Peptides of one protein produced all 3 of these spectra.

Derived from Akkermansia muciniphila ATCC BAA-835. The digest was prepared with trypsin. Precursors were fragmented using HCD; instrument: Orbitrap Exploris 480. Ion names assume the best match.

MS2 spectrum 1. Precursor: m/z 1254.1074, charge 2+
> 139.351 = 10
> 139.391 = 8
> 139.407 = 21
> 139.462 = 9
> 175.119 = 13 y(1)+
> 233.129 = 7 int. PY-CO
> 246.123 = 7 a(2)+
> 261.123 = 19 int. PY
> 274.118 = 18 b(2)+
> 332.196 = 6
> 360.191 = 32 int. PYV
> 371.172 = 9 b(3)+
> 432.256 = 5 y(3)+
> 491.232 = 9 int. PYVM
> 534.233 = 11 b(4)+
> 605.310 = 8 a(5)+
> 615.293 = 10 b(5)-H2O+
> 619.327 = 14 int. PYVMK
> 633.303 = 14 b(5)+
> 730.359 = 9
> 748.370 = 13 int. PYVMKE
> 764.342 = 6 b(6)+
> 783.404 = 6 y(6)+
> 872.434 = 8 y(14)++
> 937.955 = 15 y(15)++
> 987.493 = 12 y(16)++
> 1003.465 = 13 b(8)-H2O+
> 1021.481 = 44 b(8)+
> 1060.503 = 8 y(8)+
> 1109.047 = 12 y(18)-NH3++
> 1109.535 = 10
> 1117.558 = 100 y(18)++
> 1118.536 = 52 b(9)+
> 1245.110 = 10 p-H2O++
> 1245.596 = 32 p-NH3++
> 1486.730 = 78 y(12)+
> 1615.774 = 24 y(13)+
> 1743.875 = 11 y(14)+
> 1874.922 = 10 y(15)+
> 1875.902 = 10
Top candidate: SWPYVMKEPSNKNYTSYKER (0.99)

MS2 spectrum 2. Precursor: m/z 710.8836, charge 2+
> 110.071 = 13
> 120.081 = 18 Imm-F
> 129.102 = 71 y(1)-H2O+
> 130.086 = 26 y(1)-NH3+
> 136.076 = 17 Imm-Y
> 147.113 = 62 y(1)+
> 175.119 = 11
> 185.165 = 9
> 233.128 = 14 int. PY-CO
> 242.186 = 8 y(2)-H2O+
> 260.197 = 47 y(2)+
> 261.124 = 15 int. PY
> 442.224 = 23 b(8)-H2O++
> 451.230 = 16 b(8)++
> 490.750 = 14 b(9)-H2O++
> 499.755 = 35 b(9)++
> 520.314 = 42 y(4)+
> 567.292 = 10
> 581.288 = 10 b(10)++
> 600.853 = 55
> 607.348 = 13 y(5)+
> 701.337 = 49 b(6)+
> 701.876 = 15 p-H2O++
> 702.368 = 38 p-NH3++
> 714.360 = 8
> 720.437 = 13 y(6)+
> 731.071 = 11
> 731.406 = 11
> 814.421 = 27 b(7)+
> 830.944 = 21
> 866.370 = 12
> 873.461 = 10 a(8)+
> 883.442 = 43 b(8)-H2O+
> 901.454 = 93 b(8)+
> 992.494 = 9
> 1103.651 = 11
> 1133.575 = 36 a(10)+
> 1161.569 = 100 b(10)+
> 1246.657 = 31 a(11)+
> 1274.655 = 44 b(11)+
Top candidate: NPARFDISPYLK (0.99)

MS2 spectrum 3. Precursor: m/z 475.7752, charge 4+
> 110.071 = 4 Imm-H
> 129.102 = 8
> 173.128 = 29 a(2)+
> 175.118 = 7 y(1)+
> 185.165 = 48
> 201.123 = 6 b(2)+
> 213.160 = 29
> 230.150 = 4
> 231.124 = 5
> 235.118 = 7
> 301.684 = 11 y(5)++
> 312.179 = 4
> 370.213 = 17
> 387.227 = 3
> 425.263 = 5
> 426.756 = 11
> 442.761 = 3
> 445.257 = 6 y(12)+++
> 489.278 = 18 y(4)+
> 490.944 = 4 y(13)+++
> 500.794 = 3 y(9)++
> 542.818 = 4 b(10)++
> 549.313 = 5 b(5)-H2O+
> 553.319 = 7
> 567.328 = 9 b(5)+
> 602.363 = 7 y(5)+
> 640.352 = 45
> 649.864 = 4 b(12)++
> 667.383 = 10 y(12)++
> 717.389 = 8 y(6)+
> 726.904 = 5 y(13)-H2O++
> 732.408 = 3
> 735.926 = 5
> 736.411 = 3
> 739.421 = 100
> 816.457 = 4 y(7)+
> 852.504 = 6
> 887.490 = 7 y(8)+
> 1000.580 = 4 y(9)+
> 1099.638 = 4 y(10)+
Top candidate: TVTKHPHVLAVDLGKER (0.99)
Probable co-eluting peptide: VIVSQLHR, charge 2, m/z 476.29; its peaks: b(2)+ 213.160, y(2)+ 312.179, y(3)+ 425.263, y(4)+ 553.319, y(5)+ 640.352, y(6)+ 739.421, y(7)+ 852.504

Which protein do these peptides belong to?
beta-galactosidase (Amuc_0824, B2UQC2).

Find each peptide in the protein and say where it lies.
SWPYVMKEPSNKNYTSYKER (138-157), NPARFDISPYLK (206-217), TVTKHPHVLAVDLGKER (1161-1177).

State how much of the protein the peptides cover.
A total of 49 of 1264 residues (4%).